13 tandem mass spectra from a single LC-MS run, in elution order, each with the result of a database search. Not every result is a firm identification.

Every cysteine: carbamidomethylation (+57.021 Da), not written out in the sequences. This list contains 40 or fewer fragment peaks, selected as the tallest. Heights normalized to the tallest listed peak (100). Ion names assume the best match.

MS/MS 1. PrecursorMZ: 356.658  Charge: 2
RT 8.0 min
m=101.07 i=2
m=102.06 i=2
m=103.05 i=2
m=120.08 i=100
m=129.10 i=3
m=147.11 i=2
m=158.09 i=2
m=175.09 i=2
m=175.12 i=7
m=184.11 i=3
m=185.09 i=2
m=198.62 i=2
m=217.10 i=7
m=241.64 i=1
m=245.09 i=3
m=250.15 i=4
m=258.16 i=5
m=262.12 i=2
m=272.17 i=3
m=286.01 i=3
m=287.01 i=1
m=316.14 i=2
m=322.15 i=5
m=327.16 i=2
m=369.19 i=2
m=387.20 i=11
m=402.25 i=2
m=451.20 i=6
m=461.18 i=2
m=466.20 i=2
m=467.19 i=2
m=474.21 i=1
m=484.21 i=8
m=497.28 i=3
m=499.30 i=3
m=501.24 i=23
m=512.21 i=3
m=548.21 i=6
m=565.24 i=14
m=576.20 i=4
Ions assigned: -
Potential peptides: no reliable match

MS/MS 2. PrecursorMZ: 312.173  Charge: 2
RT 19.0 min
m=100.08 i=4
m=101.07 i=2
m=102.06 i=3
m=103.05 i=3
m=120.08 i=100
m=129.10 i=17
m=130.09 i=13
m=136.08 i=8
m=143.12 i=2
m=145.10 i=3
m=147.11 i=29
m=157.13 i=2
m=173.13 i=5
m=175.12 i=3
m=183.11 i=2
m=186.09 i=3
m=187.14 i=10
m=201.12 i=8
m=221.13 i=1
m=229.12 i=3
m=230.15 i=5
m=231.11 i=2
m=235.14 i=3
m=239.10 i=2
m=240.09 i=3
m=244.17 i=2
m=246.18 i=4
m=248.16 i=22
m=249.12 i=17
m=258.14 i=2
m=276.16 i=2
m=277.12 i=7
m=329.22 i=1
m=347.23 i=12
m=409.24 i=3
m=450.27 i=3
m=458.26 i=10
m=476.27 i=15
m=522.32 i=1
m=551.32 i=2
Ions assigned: -
Potential peptides: no peptide assigned

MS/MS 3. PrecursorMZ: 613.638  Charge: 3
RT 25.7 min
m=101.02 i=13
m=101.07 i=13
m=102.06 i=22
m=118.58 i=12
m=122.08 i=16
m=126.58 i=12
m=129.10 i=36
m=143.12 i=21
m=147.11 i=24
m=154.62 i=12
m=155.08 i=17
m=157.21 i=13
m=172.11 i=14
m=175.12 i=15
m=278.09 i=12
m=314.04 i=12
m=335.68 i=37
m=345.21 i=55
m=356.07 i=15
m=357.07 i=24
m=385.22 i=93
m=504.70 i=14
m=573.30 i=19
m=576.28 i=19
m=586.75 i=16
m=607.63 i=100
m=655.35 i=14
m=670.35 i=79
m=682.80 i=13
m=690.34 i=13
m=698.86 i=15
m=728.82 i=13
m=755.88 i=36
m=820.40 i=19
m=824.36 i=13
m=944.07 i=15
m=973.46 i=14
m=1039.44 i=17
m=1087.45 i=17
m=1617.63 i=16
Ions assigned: [(101.07, "a1"), (102.06, "E immonium"), (129.10, "y1-H2O"), (147.11, "y1"), (172.11, "a2"), (335.68, "y7++"), (573.30, "y6"), (576.28, "b11-H2O++"), (607.63, "precursor-H2O+++"), (655.35, "y13++"), (670.35, "y7"), (698.86, "y14++"), (755.88, "y15++"), (820.40, "y16++"), (1039.44, "b10-NH3")]
Potential peptides: {"QAENSSRPEGLPPSQGGK": "90%"}
Calculated monoisotopic mass: 1837.8919 Da
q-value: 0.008
Residues the ladder does not order: Q1-A2, S6-L11, P13-G17

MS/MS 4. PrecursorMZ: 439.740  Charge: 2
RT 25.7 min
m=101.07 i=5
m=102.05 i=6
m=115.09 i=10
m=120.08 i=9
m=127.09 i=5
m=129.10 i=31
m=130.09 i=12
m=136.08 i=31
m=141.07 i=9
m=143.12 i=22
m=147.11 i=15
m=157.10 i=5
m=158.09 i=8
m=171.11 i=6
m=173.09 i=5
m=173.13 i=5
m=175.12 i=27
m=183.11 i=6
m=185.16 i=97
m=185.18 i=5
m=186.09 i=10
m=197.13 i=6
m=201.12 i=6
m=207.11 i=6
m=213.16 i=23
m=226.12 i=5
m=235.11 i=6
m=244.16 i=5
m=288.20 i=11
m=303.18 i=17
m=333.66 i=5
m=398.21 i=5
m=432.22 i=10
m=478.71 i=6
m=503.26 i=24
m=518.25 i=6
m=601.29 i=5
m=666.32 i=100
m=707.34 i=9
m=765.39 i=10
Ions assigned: [(101.07, "Q immonium"), (102.05, "E immonium"), (136.08, "Y immonium"), (158.09, "y1-NH3"), (175.12, "y1"), (185.16, "a2"), (207.11, "YA-CO internal"), (213.16, "b2"), (235.11, "YA internal"), (303.18, "y2"), (333.66, "y5++"), (432.22, "y3"), (503.26, "y4"), (666.32, "y5"), (765.39, "y6")]
Potential peptides: {"LVYAEQR": "95%"}
Calculated monoisotopic mass: 877.4658 Da
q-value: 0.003
Residues the ladder does not order: none

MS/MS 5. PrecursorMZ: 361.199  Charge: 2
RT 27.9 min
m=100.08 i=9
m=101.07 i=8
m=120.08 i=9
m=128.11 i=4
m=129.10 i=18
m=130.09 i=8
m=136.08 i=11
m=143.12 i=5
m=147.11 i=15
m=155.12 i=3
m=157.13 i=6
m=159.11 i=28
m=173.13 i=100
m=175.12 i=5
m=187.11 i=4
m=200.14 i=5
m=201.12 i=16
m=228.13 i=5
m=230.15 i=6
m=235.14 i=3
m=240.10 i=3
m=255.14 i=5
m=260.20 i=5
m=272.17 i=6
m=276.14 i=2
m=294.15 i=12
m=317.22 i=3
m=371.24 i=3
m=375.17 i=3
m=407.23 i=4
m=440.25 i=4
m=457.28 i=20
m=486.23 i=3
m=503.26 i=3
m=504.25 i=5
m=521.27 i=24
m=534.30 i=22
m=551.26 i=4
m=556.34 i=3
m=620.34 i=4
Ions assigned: -
Potential peptides: not identified

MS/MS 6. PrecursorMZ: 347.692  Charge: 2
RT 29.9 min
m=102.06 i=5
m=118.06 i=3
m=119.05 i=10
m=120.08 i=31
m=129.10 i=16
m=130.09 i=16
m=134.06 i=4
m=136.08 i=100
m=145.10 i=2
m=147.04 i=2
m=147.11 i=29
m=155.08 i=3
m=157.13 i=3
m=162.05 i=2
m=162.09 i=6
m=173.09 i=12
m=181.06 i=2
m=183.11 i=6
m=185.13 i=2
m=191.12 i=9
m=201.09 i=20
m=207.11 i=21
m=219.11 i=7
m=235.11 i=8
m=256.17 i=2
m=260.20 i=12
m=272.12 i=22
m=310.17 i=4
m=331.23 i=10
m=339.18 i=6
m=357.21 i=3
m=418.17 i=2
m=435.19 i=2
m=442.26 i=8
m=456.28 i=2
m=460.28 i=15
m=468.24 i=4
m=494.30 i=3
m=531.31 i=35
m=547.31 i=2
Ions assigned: -
Potential peptides: unidentified

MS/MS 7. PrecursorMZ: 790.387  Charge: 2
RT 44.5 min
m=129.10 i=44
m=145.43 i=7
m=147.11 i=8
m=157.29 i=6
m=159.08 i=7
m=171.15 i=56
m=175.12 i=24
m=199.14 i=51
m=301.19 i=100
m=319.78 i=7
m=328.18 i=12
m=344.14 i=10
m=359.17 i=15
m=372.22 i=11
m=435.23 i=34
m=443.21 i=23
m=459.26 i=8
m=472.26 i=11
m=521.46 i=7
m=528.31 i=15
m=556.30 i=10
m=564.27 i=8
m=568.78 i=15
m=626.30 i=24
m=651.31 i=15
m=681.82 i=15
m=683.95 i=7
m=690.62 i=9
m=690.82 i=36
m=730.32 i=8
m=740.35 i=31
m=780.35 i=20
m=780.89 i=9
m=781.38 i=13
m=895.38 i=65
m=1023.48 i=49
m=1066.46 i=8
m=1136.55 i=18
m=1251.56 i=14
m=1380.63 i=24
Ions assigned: -
Potential peptides: unidentified

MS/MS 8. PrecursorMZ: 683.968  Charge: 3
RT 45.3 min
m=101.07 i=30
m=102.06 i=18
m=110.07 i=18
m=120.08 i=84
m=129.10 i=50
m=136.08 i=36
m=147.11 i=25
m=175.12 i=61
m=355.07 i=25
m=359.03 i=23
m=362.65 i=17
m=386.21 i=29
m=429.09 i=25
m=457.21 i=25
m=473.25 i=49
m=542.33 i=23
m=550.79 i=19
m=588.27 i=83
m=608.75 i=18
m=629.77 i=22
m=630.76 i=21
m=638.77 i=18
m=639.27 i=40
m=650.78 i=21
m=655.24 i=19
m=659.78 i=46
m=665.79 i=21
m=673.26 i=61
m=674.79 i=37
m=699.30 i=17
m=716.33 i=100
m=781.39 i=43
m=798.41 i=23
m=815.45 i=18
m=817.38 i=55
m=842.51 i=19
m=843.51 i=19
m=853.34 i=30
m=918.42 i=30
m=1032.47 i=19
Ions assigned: [(101.07, "Q immonium"), (102.06, "a1"), (110.07, "H immonium"), (120.08, "F immonium"), (136.08, "Y immonium"), (175.12, "y1"), (386.21, "y4"), (473.25, "y5"), (588.27, "y6"), (608.75, "b10-NH3++"), (655.24, "b5-H2O"), (673.26, "b5"), (699.30, "y7-NH3"), (716.33, "y7"), (817.38, "y8"), (853.34, "b7-H2O"), (1032.47, "y10")]
Potential peptides: {"EDYHQPTFNTTQDSGGPR": "99%"}
Calculated monoisotopic mass: 2048.8824 Da
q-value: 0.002
Residues the ladder does not order: E1-Q5, P6-F8, N9-T10, G15-P17

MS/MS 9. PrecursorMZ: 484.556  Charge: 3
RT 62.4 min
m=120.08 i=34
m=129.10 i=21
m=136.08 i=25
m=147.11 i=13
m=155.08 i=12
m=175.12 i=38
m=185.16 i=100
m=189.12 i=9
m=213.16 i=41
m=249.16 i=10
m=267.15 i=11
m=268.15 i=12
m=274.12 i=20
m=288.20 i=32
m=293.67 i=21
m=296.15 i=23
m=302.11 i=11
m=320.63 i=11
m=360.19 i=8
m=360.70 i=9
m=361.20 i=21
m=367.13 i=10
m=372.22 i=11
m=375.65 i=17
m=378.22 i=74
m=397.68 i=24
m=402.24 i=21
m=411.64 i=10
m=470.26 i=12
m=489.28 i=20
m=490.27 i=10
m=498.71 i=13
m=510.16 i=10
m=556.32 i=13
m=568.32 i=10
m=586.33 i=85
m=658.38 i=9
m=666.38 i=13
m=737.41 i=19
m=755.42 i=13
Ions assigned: -
Potential peptides: no reliable match

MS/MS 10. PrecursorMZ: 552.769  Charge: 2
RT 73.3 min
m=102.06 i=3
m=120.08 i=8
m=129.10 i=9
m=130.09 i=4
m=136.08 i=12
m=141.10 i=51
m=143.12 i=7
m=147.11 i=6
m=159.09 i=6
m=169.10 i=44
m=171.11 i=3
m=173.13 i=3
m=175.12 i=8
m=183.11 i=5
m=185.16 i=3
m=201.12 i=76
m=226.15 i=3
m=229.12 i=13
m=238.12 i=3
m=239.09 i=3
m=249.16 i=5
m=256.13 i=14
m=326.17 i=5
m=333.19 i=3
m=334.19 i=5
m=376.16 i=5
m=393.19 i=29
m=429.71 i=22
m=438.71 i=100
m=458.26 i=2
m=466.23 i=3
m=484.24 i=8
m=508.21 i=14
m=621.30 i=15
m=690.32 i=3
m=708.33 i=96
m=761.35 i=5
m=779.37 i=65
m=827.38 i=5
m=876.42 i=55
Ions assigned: [(102.06, "a1"), (129.10, "y1-H2O"), (130.09, "y1-NH3"), (147.11, "y1"), (256.13, "a3"), (466.23, "b5-H2O"), (484.24, "b5"), (508.21, "y5"), (621.30, "y6"), (690.32, "y7-H2O"), (708.33, "y7")]
Potential peptides: {"EGPISLGSCGK": "70%"}

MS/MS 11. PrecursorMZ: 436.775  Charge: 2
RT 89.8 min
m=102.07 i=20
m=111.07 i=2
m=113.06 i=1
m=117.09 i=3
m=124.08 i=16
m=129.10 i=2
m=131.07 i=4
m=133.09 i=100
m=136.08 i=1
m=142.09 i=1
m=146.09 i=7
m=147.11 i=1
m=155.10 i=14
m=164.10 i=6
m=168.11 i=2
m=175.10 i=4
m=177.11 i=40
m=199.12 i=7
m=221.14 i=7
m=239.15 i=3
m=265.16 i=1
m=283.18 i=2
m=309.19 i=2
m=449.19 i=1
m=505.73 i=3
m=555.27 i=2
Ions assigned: -
Potential peptides: no reliable match

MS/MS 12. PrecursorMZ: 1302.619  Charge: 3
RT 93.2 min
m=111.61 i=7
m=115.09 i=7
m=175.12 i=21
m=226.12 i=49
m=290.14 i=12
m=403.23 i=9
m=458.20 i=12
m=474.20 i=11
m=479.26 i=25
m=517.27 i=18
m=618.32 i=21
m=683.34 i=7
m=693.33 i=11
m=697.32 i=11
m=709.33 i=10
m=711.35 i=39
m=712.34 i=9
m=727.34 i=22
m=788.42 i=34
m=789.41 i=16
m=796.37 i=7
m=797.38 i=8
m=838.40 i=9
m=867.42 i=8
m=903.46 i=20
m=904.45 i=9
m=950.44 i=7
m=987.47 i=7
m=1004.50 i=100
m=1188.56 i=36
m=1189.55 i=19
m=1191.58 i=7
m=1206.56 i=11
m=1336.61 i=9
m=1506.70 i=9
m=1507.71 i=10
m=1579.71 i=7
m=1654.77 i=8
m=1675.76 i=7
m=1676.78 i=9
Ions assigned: -
Potential peptides: unknown

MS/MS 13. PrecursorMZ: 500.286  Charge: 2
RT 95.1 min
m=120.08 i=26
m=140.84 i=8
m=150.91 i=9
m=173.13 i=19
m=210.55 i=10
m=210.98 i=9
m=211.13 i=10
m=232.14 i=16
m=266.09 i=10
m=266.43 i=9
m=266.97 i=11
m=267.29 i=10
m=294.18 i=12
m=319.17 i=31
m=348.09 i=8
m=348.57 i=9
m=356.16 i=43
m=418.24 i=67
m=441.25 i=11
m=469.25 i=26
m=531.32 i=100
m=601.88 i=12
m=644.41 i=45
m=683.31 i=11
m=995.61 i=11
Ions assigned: -
Potential peptides: unidentified

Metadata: The sample analysed here came from Marchantia polymorpha. Recorded for this sample: run type: fraction series; material: thallus with rhizoids; pooled conditions: Tak-1, Tak-2, Mpfer-1, Mpmri-1; extract: strong cation exchange fractionation; fraction: SCX fraction 6. Peptides were generated by digestion with trypsin. Mass spectrometer: Q Exactive Plus. Fragmentation method: HCD.